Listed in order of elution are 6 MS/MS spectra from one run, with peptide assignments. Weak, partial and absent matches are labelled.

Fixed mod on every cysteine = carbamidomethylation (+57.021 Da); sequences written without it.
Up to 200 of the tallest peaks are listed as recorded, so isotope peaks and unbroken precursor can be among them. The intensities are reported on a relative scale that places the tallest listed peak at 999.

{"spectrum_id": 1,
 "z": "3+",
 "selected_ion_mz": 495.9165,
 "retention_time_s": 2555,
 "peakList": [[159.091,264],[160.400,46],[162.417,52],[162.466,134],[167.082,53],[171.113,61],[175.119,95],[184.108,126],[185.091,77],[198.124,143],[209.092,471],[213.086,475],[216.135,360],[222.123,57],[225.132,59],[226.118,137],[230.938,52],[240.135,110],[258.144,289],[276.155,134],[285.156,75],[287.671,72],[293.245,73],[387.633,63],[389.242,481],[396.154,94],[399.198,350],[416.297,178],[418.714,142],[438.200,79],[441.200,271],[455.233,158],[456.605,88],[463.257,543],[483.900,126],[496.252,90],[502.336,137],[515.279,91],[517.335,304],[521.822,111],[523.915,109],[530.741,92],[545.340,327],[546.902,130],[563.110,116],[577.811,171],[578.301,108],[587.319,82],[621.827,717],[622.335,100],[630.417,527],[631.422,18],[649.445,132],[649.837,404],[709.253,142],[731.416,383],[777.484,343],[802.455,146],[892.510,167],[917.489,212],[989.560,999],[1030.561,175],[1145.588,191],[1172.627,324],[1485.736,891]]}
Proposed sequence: SKS[+79.9663]NPDFLKIEK 80%; or S[+79.9663]KSNPDFLKIEK 20%
Interpreted peaks, assuming the first: 276.155 [y2]; 389.242 [y3]; 517.335 [y4]; 630.417 [y5]; 777.484 [y6]; 892.510 [y7]; 989.560 [y8]; 216.135 [b2]; 709.253 [b6]; 258.144 [y2-H2O]; 1172.627 [y10-H3PO4]; 198.124 [b2-H2O]; 285.156 [b3-H3PO4]; 399.198 [b4-H3PO4]; 463.257 [parent-H3PO4^3+]; 1485.736 [parent]; 502.336 [internal-FLKI]; 631.422 [y5 M+1]

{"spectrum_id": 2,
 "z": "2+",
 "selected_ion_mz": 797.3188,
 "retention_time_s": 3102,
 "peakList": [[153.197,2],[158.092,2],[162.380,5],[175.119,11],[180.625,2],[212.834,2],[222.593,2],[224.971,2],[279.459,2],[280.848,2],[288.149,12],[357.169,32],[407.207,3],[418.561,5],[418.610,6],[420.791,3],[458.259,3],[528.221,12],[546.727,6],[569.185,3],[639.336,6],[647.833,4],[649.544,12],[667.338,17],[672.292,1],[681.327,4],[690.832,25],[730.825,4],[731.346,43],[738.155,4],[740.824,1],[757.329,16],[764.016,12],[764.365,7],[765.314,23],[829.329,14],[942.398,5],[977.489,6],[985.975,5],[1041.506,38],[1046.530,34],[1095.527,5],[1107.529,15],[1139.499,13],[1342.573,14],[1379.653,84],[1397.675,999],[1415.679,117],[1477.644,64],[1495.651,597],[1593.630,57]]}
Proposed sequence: RMS[+79.9663]GGPVPSAS[+79.9663]MTR 40%; or RMS[+79.9663]GGPVPS[+79.9663]ASMTR 30%; or RMS[+79.9663]GGPVPSASMT[+79.9663]R 20%
Interpreted peaks, assuming the first: 175.119 [y1]; 407.207 [y3]; 829.329 [y7]; 1139.499 [y11]; 288.149 [b2]; 569.185 [b5]; 765.314 [b7]; 158.092 [y1-NH3]; 731.346 [y7-H3PO4]; 1041.506 [y11-H3PO4]; 357.169 [b3-H3PO4]; 667.338 [b7-H3PO4]; 1593.630 [parent]

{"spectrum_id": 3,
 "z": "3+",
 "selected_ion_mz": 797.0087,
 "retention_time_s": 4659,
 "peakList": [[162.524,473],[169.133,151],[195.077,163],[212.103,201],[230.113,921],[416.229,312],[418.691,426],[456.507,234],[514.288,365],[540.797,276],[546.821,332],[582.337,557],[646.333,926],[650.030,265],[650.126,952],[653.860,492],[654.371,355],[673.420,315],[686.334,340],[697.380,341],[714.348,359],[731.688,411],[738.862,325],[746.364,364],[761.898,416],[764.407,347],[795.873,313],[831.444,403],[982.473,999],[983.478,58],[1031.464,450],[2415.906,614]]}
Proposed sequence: TQNS[+79.9663]EEESPLS[+79.9663]PVGKPM[+15.9949]GIGR 85%; or other 15%
Matched intensity: 43%
Interpreted peaks: 646.333 [y6]; 831.444 [y8]; 416.229 [y8^2+]; 514.288 [y10^2+]; 746.364 [y14^2+]; 230.113 [b2]; 582.337 [y6-CH4SO]; 653.860 [y13-H3PO4^2+]; 697.380 [y14-H3PO4^2+]; 761.898 [y15-H3PO4^2+]; 1031.464 [y19-H3PO4^2+]; 212.103 [b2-H2O]

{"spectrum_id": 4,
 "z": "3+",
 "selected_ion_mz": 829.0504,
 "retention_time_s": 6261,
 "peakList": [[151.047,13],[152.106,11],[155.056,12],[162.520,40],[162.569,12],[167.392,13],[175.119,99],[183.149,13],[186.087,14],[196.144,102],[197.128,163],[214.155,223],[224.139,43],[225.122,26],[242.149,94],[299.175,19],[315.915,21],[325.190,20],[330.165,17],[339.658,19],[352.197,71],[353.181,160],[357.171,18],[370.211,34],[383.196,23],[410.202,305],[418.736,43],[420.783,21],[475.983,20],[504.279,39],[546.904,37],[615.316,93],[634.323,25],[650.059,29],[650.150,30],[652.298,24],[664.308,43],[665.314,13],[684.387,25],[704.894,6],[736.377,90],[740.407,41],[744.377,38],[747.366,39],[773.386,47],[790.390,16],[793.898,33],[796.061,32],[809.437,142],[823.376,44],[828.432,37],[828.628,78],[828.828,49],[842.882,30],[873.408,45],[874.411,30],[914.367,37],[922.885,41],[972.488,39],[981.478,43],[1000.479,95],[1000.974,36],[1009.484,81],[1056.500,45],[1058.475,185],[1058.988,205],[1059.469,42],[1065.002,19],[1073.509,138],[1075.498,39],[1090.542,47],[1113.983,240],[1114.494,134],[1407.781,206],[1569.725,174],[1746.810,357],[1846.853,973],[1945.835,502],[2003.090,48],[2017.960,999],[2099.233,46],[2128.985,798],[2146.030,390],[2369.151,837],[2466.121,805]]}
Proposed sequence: QIQGLTCDLESLRGS[+79.9663]NESLER 95%
Matched intensity: 47% | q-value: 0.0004
Interpreted peaks: 175.119 [y1]; 504.279 [y4]; 747.366 [y6]; 914.367 [y7]; 664.308 [y11^2+]; 1569.725 [y13]; 842.882 [y14^2+]; 922.885 [y15^2+]; 1945.835 [y16]; 1058.475 [y18^2+]; 242.149 [b2]; 370.211 [b3]; 615.316 [y5-H2O]; 873.408 [y8-H3PO4]; 736.377 [y13-H3PO4^2+]; 793.898 [y14-H3PO4^2+]; 1746.810 [y15-H3PO4]; 2017.960 [y18-H3PO4]; 1009.484 [y18-H3PO4^2+]; 2146.030 [y19-H3PO4]; 1073.509 [y19-H3PO4^2+]; 1113.983 [y19-NH3^2+]; 224.139 [b2-H2O]; 225.122 [b2-NH3]; 352.197 [b3-H2O]; 353.181 [b3-NH3]; 410.202 [b4-NH3]; 214.155 [a2]; 823.376 [parent-NH3^3+]; 186.087 [internal-QG]; 330.165 [internal-LES]; 874.411 [y8-H3PO4 M+1]; 1114.494 [y19-NH3^2+ M+1]

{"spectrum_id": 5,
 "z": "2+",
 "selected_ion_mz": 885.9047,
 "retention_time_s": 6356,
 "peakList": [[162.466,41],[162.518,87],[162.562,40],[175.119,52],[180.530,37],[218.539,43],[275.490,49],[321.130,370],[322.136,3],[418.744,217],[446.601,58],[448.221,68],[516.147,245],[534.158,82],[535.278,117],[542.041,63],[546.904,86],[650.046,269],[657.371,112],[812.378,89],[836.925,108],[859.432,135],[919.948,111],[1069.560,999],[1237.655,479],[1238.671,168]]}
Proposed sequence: [-17.0265]-QGS[+79.9663]PTPAPLSDNPSLAR 65%; or [-17.0265]-QGSPT[+79.9663]PAPLSDNPSLAR 25%
Interpreted peaks, assuming the first: 175.119 [y1]; 657.371 [y6]; 859.432 [y8]; 1069.560 [y10]; 535.278 [y10^2+]; 1237.655 [y12]; 534.158 [b5]; 516.147 [b5-H2O]; 836.925 [parent-H3PO4^2+]

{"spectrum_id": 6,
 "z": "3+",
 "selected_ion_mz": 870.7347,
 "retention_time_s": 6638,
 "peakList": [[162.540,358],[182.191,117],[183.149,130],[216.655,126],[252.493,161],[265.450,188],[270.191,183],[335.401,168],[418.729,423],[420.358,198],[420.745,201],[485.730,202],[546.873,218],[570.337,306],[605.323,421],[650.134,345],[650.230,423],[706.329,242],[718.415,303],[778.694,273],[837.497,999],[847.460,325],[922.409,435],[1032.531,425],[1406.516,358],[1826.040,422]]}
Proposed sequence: LRPFFEGMSQSSS[+79.9663]QTEIGSLNSK 20%; or LRPFFEGMS[+79.9663]QSSSQTEIGSLNSK 10%; or LRPFFEGMSQS[+79.9663]SSQTEIGSLNSK 10%; or LRPFFEGMSQSS[+79.9663]SQTEIGSLNSK 10%; or other 50%
Interpreted peaks, assuming the first: 605.323 [y6]; 718.415 [y7]; 270.191 [b2]; 847.460 [b7]

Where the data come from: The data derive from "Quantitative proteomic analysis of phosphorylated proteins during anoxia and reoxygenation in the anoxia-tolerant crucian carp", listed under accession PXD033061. Derived from Carassius carassius. The sample: material: brain; extract: phosphopeptides (TiO2 enrichment). Peptides were generated by digestion with trypsin. Instrument = Q Exactive.